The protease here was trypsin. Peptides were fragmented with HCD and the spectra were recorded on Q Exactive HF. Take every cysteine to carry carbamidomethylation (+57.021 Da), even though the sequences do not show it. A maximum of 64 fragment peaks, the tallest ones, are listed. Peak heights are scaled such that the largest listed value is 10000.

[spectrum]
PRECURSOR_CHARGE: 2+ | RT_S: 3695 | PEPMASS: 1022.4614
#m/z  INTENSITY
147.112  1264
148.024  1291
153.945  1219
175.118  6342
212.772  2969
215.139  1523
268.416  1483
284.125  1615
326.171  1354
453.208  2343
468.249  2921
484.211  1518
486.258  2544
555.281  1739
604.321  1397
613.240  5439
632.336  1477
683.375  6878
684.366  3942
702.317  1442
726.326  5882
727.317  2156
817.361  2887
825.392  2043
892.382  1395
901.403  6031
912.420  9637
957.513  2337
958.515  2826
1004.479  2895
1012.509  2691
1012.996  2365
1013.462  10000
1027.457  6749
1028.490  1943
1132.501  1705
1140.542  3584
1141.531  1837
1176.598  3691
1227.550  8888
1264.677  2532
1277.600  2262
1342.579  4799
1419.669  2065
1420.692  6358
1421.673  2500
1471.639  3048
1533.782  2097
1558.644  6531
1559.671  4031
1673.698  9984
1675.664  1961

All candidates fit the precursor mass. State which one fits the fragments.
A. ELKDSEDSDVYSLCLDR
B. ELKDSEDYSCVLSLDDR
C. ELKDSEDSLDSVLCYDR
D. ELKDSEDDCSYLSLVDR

Answer: C, ELKDSEDSLDSVLCYDR.

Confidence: 99%
Assigned peaks: 175.118 = y1 | 215.139 = a2 | 453.208 = y3 | 468.249 = b4-H2O | 486.258 = b4 | 555.281 = b5-H2O | 613.240 = y4 | 702.317 = b6 | 726.326 = y5 | 727.317 = y12-H2O^2+ | 817.361 = b7 | 825.392 = y6 | 892.382 = y15-H2O^2+ | 901.403 = y15^2+ | 912.420 = y7 | 1013.462 = parent-H2O^2+ | 1027.457 = y8 | 1132.501 = b10 | 1140.542 = y9 | 1227.550 = y10 | 1342.579 = y11 | 1471.639 = y12 | 1558.644 = y13 | 1673.698 = y14